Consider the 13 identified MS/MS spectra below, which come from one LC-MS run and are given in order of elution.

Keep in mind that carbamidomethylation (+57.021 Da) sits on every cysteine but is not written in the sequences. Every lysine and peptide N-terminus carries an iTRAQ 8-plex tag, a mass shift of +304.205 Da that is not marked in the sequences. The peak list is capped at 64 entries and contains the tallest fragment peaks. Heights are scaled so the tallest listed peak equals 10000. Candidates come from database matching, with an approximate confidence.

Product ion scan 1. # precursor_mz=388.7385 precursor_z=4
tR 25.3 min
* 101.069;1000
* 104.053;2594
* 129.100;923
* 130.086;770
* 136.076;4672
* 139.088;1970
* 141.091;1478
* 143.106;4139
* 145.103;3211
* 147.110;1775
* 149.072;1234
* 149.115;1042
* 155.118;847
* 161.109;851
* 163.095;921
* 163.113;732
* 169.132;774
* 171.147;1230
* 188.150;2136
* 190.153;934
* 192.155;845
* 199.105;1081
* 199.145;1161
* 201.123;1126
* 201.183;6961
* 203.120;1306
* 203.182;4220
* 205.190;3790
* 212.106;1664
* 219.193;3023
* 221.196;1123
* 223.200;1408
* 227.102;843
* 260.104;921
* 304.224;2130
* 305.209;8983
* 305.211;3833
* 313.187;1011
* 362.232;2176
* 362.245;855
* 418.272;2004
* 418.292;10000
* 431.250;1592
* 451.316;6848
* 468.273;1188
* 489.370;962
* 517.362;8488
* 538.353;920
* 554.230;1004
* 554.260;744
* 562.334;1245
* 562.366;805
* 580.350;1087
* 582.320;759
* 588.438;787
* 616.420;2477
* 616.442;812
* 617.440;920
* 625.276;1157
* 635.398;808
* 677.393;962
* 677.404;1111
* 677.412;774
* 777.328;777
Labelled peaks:
ion	m/z
y1	451.316
y2	580.350
y3	677.412
b1	418.292
b2	517.362
b3	616.442
a2	489.370
a3	588.438
Q immonium	101.069
M immonium	104.053
whole tag	305.211
Likeliest peptide: LVVMQPEK (0.99)

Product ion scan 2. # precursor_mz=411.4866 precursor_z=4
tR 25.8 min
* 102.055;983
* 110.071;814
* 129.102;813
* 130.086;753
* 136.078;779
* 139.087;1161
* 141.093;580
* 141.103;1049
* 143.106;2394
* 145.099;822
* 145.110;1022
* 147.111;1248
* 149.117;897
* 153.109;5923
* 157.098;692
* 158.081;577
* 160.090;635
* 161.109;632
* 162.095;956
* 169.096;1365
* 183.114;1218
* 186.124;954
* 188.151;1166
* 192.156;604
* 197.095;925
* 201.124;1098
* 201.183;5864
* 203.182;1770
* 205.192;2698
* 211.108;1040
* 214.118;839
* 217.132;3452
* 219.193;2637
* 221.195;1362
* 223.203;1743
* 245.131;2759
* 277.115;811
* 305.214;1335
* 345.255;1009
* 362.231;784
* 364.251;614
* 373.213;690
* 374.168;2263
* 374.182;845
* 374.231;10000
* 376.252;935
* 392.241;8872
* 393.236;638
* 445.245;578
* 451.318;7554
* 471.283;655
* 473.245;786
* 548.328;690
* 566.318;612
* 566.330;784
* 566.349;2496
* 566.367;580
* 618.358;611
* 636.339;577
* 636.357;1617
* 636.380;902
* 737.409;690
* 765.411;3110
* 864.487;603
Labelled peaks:
ion	m/z
y1	451.318
y2	566.349
b1	392.241
b3	636.357
b4	765.411
b5	864.487
y2-18	548.328
b2-18	471.283
b3-18	618.358
a1	364.251
E immonium	102.055
whole tag	305.214
Likeliest peptide: SPFEVNVDK (0.99)

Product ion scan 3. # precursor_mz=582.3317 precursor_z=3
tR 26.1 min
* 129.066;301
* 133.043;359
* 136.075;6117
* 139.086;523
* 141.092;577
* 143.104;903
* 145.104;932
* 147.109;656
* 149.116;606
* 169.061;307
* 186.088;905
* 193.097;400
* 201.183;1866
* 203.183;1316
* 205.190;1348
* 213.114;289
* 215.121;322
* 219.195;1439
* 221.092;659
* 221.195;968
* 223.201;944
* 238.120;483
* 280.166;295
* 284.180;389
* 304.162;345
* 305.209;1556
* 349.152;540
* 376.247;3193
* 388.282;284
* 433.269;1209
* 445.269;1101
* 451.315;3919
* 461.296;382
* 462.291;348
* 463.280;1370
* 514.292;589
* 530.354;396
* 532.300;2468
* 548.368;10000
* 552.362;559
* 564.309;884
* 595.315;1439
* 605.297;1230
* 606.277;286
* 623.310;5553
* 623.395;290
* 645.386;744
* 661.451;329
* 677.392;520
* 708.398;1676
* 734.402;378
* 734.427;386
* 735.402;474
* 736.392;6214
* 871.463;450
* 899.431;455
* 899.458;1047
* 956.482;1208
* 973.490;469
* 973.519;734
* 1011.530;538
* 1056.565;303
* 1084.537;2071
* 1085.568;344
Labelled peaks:
ion	m/z
y1	451.315
y2	548.368
y3	661.451
b1	376.247
b2	463.280
b3	623.310
b4	736.392
b5	899.458
b6	956.482
b7	1084.537
y2-18	530.354
b2-18	445.269
b3-18	605.297
a3	595.315
a4	708.398
a5	871.463
GQ internal	186.088
YG-28 internal	193.097
YG internal	221.092
C(cam) immonium	133.043
Y immonium	136.075
whole tag	305.209
Likeliest peptide: ASCLYGQLPK (0.99)

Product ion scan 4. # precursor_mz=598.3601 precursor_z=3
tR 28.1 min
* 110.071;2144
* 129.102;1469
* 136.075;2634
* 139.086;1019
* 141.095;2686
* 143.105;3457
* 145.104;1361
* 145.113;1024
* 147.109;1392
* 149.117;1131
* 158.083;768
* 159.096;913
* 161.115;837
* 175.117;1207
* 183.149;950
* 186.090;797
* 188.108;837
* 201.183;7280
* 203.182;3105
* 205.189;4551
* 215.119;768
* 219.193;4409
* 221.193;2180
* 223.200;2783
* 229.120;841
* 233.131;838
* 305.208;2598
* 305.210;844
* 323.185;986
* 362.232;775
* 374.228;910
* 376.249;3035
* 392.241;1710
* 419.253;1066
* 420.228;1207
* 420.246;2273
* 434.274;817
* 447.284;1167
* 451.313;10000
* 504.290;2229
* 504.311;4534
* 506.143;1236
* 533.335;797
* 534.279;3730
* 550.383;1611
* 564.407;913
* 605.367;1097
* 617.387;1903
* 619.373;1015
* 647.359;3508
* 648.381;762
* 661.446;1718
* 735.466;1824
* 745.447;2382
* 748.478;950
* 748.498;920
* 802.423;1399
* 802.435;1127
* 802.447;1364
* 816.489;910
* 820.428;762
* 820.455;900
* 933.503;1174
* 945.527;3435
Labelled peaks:
ion	m/z
y1	451.313
y2	550.383
y4	735.466
b1	376.249
b2	447.284
b3	504.311
b4	617.387
b5	745.447
b6	816.489
b7	945.527
whole tag	305.210
Likeliest peptide: AAGLQAEIGQVK (0.99)

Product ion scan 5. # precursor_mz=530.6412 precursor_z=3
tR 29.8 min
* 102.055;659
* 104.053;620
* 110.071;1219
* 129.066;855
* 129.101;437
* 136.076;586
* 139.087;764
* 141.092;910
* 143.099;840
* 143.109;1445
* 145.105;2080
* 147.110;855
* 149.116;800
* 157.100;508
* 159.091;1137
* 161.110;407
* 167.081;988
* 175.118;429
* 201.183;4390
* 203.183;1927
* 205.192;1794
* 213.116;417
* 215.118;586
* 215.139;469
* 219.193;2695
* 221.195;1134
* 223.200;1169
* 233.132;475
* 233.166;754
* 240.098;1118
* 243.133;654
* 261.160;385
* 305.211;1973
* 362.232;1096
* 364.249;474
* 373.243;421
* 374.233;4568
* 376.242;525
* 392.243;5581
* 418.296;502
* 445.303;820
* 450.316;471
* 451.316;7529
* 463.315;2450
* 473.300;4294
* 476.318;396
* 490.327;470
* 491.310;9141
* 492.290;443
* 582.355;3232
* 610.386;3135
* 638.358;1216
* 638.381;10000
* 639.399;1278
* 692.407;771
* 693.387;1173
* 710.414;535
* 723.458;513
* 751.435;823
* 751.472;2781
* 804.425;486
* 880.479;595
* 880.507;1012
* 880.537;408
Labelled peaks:
ion	m/z
y1	451.316
y2	582.355
y3	710.414
b1	392.243
b2	491.310
b3	638.381
b4	751.472
b5	880.507
y3-18	692.407
y3-17	693.387
b2-18	473.300
a1	364.249
a2	463.315
a3	610.386
LE-28 internal	215.139
FL-28 internal	233.166
LE internal	243.133
FL internal	261.160
E immonium	102.055
M immonium	104.053
whole tag	305.211
Likeliest peptide: SVFLEQMK (0.99)

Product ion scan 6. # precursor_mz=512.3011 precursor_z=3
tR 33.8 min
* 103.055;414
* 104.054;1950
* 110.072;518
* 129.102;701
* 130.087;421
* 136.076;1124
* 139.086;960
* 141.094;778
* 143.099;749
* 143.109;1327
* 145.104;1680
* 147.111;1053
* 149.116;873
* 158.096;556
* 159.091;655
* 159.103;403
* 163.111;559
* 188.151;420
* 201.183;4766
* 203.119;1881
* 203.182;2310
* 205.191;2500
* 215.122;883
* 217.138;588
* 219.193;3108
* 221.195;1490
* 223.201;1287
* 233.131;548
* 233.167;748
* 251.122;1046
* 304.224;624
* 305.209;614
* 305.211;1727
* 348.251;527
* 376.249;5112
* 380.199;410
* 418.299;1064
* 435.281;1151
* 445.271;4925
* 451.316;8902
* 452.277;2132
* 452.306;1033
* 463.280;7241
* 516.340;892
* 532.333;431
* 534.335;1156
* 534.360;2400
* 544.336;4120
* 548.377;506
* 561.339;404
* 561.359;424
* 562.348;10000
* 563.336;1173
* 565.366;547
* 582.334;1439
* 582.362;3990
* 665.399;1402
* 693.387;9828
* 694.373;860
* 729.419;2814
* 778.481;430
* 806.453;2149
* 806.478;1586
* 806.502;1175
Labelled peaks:
ion	m/z
y1	451.316
y2	582.362
y3	729.419
b1	376.249
b2	463.280
b3	562.348
b4	693.387
b5	806.478
b2-18	445.271
b3-18	544.336
a1	348.251
a2	435.281
a5	778.481
M immonium	104.054
whole tag	305.211
Likeliest peptide: ASVMLFMK (0.99)

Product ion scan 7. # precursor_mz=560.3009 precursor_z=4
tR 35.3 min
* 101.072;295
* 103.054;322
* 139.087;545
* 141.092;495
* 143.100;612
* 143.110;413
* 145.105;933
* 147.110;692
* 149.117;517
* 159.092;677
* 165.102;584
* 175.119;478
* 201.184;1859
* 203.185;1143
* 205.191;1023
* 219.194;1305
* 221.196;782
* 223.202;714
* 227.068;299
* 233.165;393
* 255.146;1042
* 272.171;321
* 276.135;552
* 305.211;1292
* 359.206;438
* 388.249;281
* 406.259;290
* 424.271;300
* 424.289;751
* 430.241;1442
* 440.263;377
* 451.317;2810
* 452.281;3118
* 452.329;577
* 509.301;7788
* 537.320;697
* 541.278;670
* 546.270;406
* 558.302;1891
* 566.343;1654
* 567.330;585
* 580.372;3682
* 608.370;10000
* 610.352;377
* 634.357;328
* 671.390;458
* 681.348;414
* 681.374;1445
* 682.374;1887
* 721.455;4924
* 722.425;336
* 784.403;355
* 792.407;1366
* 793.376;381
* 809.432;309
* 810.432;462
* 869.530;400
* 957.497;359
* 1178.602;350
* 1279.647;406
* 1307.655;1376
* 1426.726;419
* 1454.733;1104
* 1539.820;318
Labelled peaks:
ion	m/z
y1	175.119
y2	272.171
y3	359.206
y4	430.241
y5	558.302
y6	671.390
b1	406.259
b7	1178.602
b8	1307.655
b9	1454.733
b10^2	784.403
y2-17	255.146
y5-17	541.278
a9	1426.726
Q immonium	101.072
W immonium	159.092
whole tag	305.211
Likeliest peptide: TLDSWRDEFLIQASPR (0.90)
Another precursor seems to contribute: FGVLFQDDK (3+), giving y1 451.317, b2 509.301, y2 566.343, b3 608.370, y3 681.374, b4 721.455, y4 809.432

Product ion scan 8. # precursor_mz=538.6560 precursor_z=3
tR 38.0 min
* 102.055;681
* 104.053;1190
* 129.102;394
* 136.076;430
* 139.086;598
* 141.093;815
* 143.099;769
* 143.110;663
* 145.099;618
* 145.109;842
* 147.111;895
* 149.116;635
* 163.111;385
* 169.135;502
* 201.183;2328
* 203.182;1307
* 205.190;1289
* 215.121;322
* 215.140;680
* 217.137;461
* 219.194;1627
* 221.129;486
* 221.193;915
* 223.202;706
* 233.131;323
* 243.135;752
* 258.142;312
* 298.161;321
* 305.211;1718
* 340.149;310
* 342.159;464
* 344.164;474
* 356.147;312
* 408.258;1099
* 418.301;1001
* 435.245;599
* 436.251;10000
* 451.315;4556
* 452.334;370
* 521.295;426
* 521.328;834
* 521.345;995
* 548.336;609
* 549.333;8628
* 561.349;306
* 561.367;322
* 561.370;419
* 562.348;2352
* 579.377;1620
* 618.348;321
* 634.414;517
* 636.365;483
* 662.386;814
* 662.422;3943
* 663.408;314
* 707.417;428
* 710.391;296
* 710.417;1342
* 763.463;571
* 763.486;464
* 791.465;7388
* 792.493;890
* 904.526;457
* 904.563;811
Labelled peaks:
ion	m/z
y1	451.315
y2	579.377
y3	710.417
b1	436.251
b2	549.333
b3	662.422
b4	791.465
b5	904.563
y2-18	561.367
y2-17	562.348
a1	408.258
a2	521.345
LE-28 internal	215.140
LE internal	243.135
E immonium	102.055
M immonium	104.053
whole tag	305.211
Likeliest peptide: MILEIMQK (0.99)

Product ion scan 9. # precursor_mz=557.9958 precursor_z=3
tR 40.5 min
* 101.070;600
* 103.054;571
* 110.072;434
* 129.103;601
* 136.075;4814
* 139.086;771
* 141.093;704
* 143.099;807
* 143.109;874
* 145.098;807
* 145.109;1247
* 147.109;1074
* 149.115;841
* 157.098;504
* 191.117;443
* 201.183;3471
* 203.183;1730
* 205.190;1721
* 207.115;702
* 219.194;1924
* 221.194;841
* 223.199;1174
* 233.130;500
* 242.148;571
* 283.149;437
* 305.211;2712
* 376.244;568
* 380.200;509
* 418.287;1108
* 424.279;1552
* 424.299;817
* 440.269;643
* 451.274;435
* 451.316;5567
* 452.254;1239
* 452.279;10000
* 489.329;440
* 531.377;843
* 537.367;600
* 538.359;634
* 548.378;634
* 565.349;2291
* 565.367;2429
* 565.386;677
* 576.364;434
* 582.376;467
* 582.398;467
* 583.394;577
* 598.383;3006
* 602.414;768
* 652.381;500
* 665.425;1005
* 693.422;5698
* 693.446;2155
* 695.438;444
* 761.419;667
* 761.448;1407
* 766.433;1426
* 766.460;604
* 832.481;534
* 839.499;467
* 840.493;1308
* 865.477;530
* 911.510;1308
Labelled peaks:
ion	m/z
y1	451.316
y2	598.383
y3	761.448
y4	832.481
b1	452.279
b2	565.367
b3	693.422
b4	840.493
a1	424.279
a2	537.367
a3	665.425
LQ internal	242.148
Q immonium	101.070
Y immonium	136.075
whole tag	305.211
Likeliest peptide: FLQFAYFK (0.99)

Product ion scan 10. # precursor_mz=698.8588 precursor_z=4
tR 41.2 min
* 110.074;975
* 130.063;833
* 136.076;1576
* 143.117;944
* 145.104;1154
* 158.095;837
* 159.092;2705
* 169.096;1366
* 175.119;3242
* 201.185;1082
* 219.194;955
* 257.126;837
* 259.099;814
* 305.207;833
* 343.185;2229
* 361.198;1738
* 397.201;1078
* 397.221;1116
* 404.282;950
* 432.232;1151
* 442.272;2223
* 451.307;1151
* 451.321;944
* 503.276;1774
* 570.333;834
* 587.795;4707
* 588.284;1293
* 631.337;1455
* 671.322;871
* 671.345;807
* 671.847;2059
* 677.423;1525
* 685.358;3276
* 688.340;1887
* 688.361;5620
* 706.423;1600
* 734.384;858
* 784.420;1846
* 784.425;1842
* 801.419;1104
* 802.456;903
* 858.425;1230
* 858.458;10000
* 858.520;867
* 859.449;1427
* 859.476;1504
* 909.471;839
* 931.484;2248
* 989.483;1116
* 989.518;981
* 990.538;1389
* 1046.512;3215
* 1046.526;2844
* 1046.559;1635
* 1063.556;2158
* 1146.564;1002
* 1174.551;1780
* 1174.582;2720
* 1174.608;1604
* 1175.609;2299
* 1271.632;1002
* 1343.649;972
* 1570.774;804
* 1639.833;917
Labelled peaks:
ion	m/z
y1	175.119
y2	361.198
y3	432.232
y4	503.276
y5	631.337
y6	688.361
y8	858.458
y9	989.483
b1	442.272
b2	570.333
b3	685.358
b3^2	343.185
b4	784.425
b5	931.484
b6	1046.526
b7	1174.582
b7^2	587.795
b8	1271.632
b9^2	671.847
y1-17	158.095
y6-17	671.322
y7-17	784.420
b12-17	1639.833
PA internal	169.096
GQA internal	257.126
H immonium	110.074
W immonium	159.092
Likeliest peptide: HQDVFDQPALNSFMGLGQAAWR (0.90)

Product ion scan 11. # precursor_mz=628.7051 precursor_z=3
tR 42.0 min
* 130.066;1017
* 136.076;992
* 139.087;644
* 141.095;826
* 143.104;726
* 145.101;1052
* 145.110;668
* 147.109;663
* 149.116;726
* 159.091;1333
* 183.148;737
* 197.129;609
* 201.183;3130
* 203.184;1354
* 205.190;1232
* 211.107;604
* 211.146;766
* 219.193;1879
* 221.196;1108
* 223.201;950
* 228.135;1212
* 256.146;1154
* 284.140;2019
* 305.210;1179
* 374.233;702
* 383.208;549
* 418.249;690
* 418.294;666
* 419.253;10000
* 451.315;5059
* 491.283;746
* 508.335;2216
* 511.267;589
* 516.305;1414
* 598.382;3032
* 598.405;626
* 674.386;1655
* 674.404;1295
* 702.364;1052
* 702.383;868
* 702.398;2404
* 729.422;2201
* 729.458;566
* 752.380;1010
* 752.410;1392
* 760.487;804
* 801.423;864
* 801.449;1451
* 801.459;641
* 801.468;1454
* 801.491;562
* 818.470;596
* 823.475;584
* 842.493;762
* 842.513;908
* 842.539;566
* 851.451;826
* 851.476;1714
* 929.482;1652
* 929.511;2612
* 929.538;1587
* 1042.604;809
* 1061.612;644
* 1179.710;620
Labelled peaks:
ion	m/z
y1	451.315
y2	598.382
y3	729.422
y4	842.513
b1	419.253
b2	516.305
b3	702.383
b4	801.459
b5	929.511
b6	1042.604
a3	674.386
PWV internal	383.208
PWVQ internal	511.267
W immonium	159.091
whole tag	305.210
Likeliest peptide: NPWVQIIMFK (0.99)

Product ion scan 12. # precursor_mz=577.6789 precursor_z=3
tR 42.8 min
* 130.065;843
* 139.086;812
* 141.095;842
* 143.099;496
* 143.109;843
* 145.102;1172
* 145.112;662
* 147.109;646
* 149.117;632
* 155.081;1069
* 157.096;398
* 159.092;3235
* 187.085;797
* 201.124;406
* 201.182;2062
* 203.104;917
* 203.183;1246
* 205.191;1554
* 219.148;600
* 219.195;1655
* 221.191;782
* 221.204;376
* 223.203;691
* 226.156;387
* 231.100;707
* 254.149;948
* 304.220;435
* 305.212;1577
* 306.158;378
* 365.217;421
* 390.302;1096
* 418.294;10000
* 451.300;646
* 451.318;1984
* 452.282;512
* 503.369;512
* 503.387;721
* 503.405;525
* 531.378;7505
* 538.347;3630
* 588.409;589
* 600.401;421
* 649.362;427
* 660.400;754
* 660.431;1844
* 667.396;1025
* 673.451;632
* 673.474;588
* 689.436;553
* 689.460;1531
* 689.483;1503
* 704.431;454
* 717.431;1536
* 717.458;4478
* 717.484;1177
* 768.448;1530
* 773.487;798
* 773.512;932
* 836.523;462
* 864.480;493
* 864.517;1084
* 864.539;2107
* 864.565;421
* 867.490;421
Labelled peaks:
ion	m/z
y1	451.318
y2	538.347
y3	667.396
y4	768.448
b1	418.294
b2	531.378
b3	717.458
b4	864.539
a1	390.302
a2	503.387
a3	689.460
VT internal	201.124
W immonium	159.092
whole tag	305.212
Likeliest peptide: LLWFVTESK (0.99)

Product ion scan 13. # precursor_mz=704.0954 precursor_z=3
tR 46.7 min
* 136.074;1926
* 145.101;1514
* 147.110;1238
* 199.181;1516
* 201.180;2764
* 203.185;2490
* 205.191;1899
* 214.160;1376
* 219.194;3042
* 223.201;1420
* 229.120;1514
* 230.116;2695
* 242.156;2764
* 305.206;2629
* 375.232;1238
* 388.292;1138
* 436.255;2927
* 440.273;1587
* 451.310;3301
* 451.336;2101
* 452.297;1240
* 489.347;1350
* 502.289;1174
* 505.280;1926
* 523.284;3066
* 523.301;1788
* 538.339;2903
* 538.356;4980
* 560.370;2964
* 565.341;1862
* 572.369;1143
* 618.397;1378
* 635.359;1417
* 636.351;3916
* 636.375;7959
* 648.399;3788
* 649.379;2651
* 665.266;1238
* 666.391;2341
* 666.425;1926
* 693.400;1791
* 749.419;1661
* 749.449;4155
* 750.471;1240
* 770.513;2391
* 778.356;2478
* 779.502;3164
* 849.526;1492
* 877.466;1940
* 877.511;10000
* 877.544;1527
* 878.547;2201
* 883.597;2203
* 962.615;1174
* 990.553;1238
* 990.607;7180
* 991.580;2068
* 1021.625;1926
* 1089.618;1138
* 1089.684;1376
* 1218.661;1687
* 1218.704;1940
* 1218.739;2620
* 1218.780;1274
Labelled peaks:
ion	m/z
y1	451.310
y2	538.356
y4	779.502
y6	1021.625
b1	436.255
b2	523.284
b3	636.375
b4	749.449
b5	877.511
b6	990.607
b7	1089.684
b8	1218.704
y3-18	648.399
y3-17	649.379
b2-18	505.280
a5	849.526
Likeliest peptide: MSLLQLVEILQSK (0.99)

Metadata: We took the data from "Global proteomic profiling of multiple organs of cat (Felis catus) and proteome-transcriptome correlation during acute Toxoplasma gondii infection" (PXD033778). The analysed material came from Felis catus. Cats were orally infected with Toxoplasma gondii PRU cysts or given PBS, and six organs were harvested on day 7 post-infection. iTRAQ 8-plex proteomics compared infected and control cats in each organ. The sample: time: 7 days post-infection. Protease: trypsin. Data acquired on TripleTOF 5600.